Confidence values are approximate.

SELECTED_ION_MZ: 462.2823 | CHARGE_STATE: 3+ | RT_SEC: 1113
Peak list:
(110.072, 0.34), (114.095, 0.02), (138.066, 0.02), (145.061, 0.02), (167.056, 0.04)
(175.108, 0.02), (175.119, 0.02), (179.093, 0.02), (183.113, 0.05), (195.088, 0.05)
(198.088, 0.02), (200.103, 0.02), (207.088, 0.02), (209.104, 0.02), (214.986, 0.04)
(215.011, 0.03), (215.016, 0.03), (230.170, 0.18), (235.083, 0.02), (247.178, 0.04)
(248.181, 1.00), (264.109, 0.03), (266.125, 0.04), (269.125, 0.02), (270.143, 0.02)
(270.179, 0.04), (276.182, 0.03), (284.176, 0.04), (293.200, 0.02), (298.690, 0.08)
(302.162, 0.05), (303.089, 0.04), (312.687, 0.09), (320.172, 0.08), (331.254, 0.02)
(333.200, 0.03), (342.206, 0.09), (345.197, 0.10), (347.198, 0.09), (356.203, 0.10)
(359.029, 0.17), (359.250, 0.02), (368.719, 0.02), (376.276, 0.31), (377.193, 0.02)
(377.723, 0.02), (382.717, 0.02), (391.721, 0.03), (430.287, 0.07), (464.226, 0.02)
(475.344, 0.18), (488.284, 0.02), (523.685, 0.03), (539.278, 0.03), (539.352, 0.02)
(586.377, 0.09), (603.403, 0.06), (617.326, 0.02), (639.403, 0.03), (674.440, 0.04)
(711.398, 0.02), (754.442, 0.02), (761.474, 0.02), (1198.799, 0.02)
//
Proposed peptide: [TMT6plex]-LSHGSAQVK[TMT6plex]
Certainty: 99%
Elemental formula: C55[13C]8H107N15[15N]2O17; Theoretical neutral mass: 1383.8240 Da; Precursor mass error: +0.8 ppm; Explained intensity: 40%; Bond coverage: 7 of 8; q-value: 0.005; From protein: Hemoglobin subunit alpha (HBA, P01966); Location: 49-57; Taxon: Bos taurus; Precursor neutral mass: 1383.825 Da; Residues the ladder does not order: L1-S2
Marked peaks: 376.276 y1 | 475.344 y2 | 603.403 y3 | 674.440 y4 | 761.474 y5 | 430.287 b2 | 284.176 b3^2 | 312.687 b4^2 | 711.398 b5 | 356.203 b5^2 | 391.721 b6^2 | 359.250 y1-17 | 586.377 y3-17 | 347.198 b5-18^2 | 382.717 b6-18^2 | 539.352 a3 | 110.072 imm. H | 230.170 intact tag

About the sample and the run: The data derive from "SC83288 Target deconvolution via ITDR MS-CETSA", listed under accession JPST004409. Taxon: Plasmodium falciparum. Sample conditions: run type: fraction series; material: live cells; treatment: SC83288 dose series and vehicle (DMSO); thermal challenge temperature: 37 °C; TMT channels: 10-point SC83288 concentration range and DMSO; fraction: 8. The proteins were cleaved with trypsin. The instrument was Q Exactive, and the fragmentation method was HCD.